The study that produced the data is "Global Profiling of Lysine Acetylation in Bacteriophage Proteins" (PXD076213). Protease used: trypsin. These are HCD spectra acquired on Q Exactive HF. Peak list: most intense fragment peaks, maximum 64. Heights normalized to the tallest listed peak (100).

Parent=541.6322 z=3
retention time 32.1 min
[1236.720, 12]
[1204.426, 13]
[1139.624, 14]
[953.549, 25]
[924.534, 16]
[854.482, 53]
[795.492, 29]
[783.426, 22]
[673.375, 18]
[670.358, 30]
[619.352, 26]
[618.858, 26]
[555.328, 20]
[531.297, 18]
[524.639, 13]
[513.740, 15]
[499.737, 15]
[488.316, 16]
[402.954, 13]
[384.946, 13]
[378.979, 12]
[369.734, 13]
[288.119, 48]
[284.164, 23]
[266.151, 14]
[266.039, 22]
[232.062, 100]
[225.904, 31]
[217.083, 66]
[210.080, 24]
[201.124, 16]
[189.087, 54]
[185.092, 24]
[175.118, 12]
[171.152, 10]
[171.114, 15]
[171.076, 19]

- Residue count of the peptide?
  Length: 16 residues.

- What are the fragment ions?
  a2 = 189.09, b2 = 217.08, internal-VPS-H2O = 266.15, internal-VPS = 284.16, b3 = 288.12, y5 = 555.33, y12++ = 618.86, y6 = 670.36, y7 = 783.43, y8 = 854.48, b10 = 953.55, y11 = 1139.62, y12 = 1236.72

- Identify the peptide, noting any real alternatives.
  SEAVPSVVAIDIGTHK [99%]

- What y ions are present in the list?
  y5, y6, y7, y8, y11 and y12.

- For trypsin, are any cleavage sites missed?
  Zero missed sites.

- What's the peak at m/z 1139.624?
  The peak at m/z 1139.624 is assigned to y11, which represents the last 11 residues (SVVAIDIGTHK), charge 1+.

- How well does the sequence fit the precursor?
  The error is +4.5 ppm relative to the theoretical m/z of 541.6298.